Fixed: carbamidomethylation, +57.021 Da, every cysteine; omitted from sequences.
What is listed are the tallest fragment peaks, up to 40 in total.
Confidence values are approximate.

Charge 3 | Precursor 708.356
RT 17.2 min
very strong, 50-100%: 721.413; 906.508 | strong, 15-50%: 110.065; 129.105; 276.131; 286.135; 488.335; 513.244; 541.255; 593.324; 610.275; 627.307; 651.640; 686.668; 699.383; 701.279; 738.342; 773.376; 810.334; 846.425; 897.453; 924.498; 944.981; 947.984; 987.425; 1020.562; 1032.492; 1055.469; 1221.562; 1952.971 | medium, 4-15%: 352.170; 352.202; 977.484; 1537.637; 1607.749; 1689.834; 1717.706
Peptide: AVDEM[Oxidation]NGKELNGKQVYVGR
Confidence in the match: 90%
Competing matches: -
Modifications: oxidation on M5 | Calculated mass: 2122.0477 Da | Explained intensity: 29% | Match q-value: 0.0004 | Precursor neutral mass: 2122.046 Da
Matched peaks:
286.135  b3
721.413  y6
846.425  y15-NH3++
906.508  y8
1020.562  y9
1952.971  y17

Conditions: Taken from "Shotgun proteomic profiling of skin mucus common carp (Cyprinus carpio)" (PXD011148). Species sampled: Cyprinus carpio. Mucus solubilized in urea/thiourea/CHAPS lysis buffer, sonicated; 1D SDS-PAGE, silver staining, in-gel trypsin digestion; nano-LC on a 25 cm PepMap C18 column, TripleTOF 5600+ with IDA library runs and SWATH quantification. The sample: material: skin mucus; treatment: Ichthyophthirius multifiliis exposure by cohabitation; time: 9 days post-exposure; group: exposed 9 days. Enzyme used for proteolysis: trypsin. Spectrometer: TripleTOF 5600.